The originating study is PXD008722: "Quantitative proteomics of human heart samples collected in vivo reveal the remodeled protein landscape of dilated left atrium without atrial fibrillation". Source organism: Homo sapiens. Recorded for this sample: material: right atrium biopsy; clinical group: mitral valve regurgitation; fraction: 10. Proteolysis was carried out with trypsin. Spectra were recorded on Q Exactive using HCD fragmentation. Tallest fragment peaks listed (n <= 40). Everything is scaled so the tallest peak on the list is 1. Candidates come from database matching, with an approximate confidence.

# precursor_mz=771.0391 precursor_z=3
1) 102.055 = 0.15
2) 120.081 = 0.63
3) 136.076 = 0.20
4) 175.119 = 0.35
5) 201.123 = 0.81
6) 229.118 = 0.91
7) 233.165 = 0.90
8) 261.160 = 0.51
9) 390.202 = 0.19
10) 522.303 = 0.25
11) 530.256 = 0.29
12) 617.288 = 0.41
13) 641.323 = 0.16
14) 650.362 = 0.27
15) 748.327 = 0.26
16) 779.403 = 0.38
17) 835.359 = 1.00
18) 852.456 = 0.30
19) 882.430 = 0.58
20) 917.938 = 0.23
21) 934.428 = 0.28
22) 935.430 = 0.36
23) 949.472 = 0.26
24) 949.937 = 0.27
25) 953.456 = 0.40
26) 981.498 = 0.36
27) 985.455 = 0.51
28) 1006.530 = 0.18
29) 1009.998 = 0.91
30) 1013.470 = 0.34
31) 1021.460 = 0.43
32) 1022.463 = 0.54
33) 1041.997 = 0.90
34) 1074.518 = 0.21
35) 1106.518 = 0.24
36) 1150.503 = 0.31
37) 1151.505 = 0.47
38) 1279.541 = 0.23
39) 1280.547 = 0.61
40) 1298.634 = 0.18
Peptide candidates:
  VELAGRPEPGYESM[Oxidation]EQFTVR (99%)
Calculated mass: 2310.0950 Da; Mass error: +0.2 ppm; Intensity explained: 54%; Protein's organism: Homo sapiens; Neutral mass: 2310.095 Da
Annotation:
y1 175.119
y4 522.303
y5 650.362
y6 779.403
y6 2+ 390.202
y8 1013.470
y16 2+ 949.937
y17 2+ 985.455
y18 2+ 1041.997
y19 2+ 1106.518
b2 229.118
b8 852.456
b10 1006.530
b12 1298.634
y8-CH4SO 949.472
y16-CH4SO 2+ 917.938
y17-CH4SO 2+ 953.456
y18-CH4SO 2+ 1009.998
y19-CH4SO 2+ 1074.518
a2 201.123
imm(E) 102.055
imm(F) 120.081
imm(Y) 136.076
Probable co-eluting peptide: FLEESVSMSPEER, 2+, precursor 770.35. Ions: b2 261.160, y4 530.256, y5 617.288, y6 748.327, y7 835.359, y8 934.428, y9 1021.460, y10 1150.503, y11 1279.541